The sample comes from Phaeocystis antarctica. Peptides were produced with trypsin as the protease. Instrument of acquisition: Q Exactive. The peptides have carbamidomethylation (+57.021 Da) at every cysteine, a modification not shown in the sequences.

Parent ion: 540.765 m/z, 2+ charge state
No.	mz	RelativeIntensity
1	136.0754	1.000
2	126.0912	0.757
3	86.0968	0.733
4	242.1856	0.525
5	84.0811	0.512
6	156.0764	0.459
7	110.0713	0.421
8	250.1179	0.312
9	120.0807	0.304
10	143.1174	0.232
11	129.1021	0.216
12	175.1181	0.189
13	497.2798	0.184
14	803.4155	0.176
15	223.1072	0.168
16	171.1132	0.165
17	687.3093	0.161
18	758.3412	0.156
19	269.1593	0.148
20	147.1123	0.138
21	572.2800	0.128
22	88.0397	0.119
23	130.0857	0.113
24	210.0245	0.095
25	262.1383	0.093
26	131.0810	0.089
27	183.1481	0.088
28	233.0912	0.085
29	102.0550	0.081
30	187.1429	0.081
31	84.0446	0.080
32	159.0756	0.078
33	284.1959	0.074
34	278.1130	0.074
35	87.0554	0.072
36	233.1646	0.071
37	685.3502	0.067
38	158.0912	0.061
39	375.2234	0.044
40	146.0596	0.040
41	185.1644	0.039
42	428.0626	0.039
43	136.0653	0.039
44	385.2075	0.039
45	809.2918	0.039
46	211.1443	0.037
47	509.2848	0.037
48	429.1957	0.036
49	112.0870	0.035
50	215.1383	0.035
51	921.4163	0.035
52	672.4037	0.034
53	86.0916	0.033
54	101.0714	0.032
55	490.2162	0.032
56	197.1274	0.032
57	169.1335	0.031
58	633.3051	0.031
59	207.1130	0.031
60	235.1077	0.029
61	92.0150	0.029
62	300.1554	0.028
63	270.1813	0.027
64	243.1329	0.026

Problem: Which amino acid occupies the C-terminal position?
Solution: Lysine, written K.

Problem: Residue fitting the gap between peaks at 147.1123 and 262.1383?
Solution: Difference 115.0260, in line with aspartate (D) (residue mass 115.0269).

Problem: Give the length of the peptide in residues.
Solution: Peptide length = 9 residues.

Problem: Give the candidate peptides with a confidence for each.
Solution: NYGIEEIDK 0.99

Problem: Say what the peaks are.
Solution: 84.0446 = E-H2O immonium, 84.0811 = K-NH3 immonium, 86.0968 = L/I immonium, 87.0554 = a1+, 88.0397 = D immonium, 102.0550 = E immonium, 129.1021 = y1-H2O+, 130.0857 = y1-NH3+, 136.0754 = Y immonium, 147.1123 = y1+, 250.1179 = a2+, 262.1383 = y2+, 278.1130 = b2+, 300.1554 = internal GIE, 375.2234 = y3+, 429.1957 = internal GIEE, 633.3051 = y5+, 803.4155 = y7+

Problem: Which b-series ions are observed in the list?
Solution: b2.

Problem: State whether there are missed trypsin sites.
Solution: Missed cleavages: none.